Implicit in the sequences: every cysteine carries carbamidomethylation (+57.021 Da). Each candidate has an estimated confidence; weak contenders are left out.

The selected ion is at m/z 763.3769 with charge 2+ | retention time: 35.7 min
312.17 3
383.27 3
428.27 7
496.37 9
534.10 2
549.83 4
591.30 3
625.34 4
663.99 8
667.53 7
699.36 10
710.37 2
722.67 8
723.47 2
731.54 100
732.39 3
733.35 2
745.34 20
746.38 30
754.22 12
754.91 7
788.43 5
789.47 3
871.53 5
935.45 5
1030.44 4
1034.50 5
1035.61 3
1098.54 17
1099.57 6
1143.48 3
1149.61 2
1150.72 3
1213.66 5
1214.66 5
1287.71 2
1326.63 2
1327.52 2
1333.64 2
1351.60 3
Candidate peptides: {"KALDYM(+15.99)YEIAHR": "firm"}
Modified residues: oxidation on M6 | Molecular formula: C68H104N18O20S | Theoretical neutral mass: 1524.7395 Da | Precursor mass error: -0.2 ppm | Matched intensity: 37% | Cleavages seen: 11 of 11 | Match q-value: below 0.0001 | Taxon: Staphylococcus aureus | Observed mass: 1524.739 Da
Assignments: 312.17: y2 | 383.27: y3 | 428.27: b4 | 496.37: y4 | 549.83: y8(2+) | 591.30: b5 | 625.34: y5 | 663.99: y10(2+) | 699.36: y11(2+) | 710.37: a6 | 754.22: p-H2O(2+) | 788.43: y6 | 789.47: y6 13C | 935.45: y7 | 1030.44: b8 | 1098.54: y8 | 1099.57: y8 13C | 1143.48: b9 | 1213.66: y9 | 1326.63: y10 | 1333.64: b11-H2O | 1351.60: b11

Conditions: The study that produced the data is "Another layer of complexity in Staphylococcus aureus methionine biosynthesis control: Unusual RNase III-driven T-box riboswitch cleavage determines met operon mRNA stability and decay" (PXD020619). The sample derives from Staphylococcus aureus subsp. aureus str. Newman. Experimental condition: strain: Newman; material: cells; medium: chemically defined medium without methionine; treatment: methionine addition after methionine deprivation; dose: 10 mM methionine; time: 60 min after methionine addition; method: Orbitrap Elite, label-free. The digesting enzyme was trypsin. Which fragmentation method? CID. Low-resolution MS/MS; allow 0.5 m/z on fragment masses.